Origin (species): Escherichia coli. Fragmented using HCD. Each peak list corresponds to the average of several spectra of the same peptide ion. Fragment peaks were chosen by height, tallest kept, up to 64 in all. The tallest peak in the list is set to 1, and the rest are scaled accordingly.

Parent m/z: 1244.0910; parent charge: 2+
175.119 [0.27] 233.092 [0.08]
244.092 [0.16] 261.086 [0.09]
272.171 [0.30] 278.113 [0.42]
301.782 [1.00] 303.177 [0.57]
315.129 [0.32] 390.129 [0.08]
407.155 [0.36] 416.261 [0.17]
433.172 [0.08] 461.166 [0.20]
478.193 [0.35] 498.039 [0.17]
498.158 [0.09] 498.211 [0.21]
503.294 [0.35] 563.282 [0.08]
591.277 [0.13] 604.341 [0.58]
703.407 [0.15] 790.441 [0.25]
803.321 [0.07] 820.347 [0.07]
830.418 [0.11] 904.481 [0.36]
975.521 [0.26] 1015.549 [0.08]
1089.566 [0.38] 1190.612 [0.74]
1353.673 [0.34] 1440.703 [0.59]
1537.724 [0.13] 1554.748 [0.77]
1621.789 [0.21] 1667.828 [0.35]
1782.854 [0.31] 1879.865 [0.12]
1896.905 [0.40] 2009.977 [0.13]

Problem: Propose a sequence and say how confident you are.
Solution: YNEALNDLNSYTNANSVTSLGAR (confidence 99%)

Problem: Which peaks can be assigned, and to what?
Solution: 175.119 (y1), 244.092 (NE internal), 261.086 (b2-NH3), 278.113 (b2), 303.177 (y3), 315.129 (NEA internal), 390.129 (b3-NH3), 407.155 (b3), 416.261 (y4), 461.166 (b4-NH3), 478.193 (b4), 503.294 (y5), 563.282 (a5), 591.277 (b5), 604.341 (y6), 703.407 (y7), 790.441 (y8), 803.321 (b7-NH3), 820.347 (b7), 904.481 (y9), 975.521 (y10), 1089.566 (y11), 1190.612 (y12), 1353.673 (y13), 1440.703 (y14), 1537.724 (y15-NH3), 1554.748 (y15), 1667.828 (y16), 1782.854 (y17), 1879.865 (y18-NH3), 1896.905 (y18), 2009.977 (y19)